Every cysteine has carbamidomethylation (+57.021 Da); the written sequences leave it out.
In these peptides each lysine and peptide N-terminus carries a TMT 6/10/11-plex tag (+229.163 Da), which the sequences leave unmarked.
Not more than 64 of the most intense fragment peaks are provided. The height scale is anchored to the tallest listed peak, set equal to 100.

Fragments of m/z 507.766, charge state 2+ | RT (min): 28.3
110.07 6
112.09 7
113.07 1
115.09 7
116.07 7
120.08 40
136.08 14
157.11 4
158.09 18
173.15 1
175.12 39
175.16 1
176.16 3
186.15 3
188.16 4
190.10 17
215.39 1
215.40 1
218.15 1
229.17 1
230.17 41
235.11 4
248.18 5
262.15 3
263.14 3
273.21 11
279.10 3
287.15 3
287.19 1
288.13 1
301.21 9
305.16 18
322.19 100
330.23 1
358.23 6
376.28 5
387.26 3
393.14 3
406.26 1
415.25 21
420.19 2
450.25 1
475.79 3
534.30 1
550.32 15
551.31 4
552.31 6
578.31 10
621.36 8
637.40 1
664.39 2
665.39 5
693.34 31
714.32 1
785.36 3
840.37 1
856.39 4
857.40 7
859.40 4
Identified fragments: [(175.12, "y1"), (322.19, "y2"), (714.32, "y6"), (301.21, "b1"), (358.23, "b2"), (415.25, "b3"), (578.31, "b4"), (693.34, "b5"), (157.11, "y1-H2O"), (158.09, "y1-NH3"), (305.16, "y2-NH3"), (420.19, "y3-NH3"), (273.21, "a1"), (330.23, "a2"), (387.26, "a3"), (550.32, "a4"), (279.10, "internal YD"), (393.14, "internal GGYD"), (112.09, "imm. R-NH3"), (120.08, "imm. F"), (136.08, "imm. Y"), (230.17, "cleaved tag")]
Likeliest peptide: AGGYDFR
Conf.: high
Theoretical neutral mass: 1013.5133 Da; Backbone bonds with an ion: 6 of 6; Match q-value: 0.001; Source protein: Nebulin-related-anchoring protein (Nrap, Q80XB4); Position in protein: 1521-1527; Taxon: Mus musculus; Neutral mass: 1013.517 Da; Residues whose order the peaks leave open: none

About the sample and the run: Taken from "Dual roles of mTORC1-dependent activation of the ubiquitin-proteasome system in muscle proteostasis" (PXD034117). Sample organism: Mus musculus. Experimental condition: material: skeletal muscle. The enzyme used for digestion was trypsin. What were the spectra measured on? Q Exactive HF.